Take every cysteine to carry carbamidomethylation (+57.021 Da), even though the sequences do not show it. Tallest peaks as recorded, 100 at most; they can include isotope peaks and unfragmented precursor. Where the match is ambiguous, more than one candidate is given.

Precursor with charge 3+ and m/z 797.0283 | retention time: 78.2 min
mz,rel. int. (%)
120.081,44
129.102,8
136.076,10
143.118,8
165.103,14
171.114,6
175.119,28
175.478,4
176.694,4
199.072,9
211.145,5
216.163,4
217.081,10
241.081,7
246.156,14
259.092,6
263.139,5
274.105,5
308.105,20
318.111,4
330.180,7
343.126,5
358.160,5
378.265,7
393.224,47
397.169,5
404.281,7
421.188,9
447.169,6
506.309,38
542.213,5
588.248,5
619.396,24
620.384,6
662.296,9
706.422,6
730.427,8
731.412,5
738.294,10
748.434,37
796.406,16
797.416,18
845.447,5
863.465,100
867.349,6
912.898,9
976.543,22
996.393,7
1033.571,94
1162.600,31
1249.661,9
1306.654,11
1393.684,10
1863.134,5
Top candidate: FCLEGMEESGSEGLDELIFAR (0.99)
Modifications: only the fixed ones
Elemental formula: C102H157N25O37S2
Cleavages seen: 17 of 20
Organism: Homo sapiens
Residues whose order the peaks leave open: F1-C2, E4-M6
Peak labels: [(120.08, "imm F"), (143.12, "int(GL-28)"), (171.11, "int(GL)"), (175.12, "y1"), (199.07, "int(ES-18)"), (217.08, "int(ES)"), (241.08, "int(EE-18)"), (246.16, "y2"), (259.09, "int(EE)"), (274.11, "int(ESG)"), (308.11, "b2"), (318.11, "int(EGM)"), (358.16, "int(LDE)"), (393.22, "y3"), (421.19, "b3"), (506.31, "y4"), (619.40, "y5"), (730.43, "y6-18"), (731.41, "y6-17"), (738.29, "b6"), (748.43, "y6"), (845.45, "y7-18"), (863.47, "y7"), (867.35, "b7"), (976.54, "y8"), (996.39, "b8"), (1033.57, "y9"), (1162.60, "y10"), (1249.66, "y11"), (1306.65, "y12"), (1393.68, "y13")]

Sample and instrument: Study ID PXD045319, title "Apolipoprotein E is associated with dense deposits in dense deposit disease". Sample organism: Homo sapiens. Experimental condition: material: laser-microdissected glomeruli (FFPE kidney biopsy). The sample was digested using trypsin.